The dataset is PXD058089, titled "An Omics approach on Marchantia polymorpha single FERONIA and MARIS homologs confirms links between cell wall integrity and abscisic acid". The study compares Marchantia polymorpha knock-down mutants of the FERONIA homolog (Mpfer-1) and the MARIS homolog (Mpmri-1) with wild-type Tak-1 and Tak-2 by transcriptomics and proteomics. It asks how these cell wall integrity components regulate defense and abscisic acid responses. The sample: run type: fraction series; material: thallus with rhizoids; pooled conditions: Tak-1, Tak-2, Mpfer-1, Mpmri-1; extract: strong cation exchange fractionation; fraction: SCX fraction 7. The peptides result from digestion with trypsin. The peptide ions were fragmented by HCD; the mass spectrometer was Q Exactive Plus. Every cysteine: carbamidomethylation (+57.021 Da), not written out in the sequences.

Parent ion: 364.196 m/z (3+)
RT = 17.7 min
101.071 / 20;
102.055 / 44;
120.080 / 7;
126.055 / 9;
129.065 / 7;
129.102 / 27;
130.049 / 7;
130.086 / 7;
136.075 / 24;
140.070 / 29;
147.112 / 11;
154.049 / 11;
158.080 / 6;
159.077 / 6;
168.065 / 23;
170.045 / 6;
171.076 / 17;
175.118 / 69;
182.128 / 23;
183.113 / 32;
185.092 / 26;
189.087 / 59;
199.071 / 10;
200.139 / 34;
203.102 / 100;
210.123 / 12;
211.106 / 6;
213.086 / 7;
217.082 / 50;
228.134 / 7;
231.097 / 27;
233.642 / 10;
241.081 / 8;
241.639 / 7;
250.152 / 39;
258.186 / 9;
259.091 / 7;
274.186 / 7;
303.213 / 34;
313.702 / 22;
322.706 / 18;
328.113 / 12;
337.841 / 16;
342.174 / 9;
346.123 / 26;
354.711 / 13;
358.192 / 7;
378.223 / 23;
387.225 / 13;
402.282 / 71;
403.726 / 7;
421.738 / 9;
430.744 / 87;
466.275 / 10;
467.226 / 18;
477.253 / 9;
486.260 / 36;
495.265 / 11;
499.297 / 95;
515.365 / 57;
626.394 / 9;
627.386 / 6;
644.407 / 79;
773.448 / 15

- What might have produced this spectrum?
  TESEEIVKR, probability 99%

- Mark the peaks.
  a(2)	203.102
y(7)^2+	430.744
y(5)	644.407
y(3)	402.282
y(1)	175.118
ES-CO internal	189.087
y(4)	515.365
ES internal	217.082
immonium E	102.055
y(8)-H2O^2+	486.260
y(2)	303.213
b(2)	231.097
ESE internal	346.123
y(6)-H2O^2+	378.223
y(5)-H2O^2+	313.702
y(5)^2+	322.706
y(6)	773.448
y(6)^2+	387.225
ESE-H2O internal	328.113
y(8)^2+	495.265
ES-H2O internal	199.071
y(4)^2+	258.186
y(5)-H2O	626.394
y(7)-H2O^2+	421.738
EE-H2O internal	241.081
prec-H2O^3+	358.192
EE internal	259.091
b(2)-H2O	213.086
y(5)-NH3	627.386

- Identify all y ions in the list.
  y1, y2, y3, y4, y5, y6, y7 and y8.

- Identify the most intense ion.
  What appears at m/z 203.102 is a(2), namely the first 2 residues (TE), charge 1+, minus CO.

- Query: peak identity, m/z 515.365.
  m/z 515.365 represents y(4), namely the last 4 residues (IVKR), charge 1+.